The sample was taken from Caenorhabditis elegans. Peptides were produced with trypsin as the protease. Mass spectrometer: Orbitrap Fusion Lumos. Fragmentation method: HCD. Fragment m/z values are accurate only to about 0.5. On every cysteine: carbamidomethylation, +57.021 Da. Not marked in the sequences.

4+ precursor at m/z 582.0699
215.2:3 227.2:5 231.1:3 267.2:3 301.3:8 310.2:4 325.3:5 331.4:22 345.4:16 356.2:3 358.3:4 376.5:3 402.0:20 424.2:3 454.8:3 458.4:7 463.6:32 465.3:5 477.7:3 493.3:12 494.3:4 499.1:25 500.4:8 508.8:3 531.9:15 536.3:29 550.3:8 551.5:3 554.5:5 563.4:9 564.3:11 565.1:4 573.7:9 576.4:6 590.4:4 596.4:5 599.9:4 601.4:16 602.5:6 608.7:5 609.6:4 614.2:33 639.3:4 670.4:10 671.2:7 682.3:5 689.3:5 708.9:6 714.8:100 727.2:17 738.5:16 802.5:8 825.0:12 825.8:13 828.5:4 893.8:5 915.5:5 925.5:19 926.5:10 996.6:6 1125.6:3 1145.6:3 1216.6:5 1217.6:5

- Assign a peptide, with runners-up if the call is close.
  IAPEEHPVLLTEAPLNPKSNR (firm)

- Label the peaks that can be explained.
    301.3 y5^2
  463.6 y8^2
  499.1 y9^2
  563.4 y10^2
  601.4 y5
  602.5 y5 iso1
  614.2 y11^2
  670.4 y12^2
  714.8 y19^3
  727.2 y13^2
  738.5 y20^3
  825.0 y15^2
  828.5 y7
  893.8 y16^2
  925.5 y8
  926.5 y8 iso1
  996.6 y9
  1125.6 y10

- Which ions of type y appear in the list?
  y5, y7, y8, y9, y10, y11, y12, y13, y15, y16, y19 and y20.

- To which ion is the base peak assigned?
  The ion y19^3 gives the peak at m/z 714.8; it corresponds to the last 19 residues (PEEHPVLLTEAPLNPKSNR), charge 3+.

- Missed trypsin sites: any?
  The missed-cleavage count is 1, with no cut after K18.

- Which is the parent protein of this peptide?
  Actin (act-5, O45815), residues 96 to 116.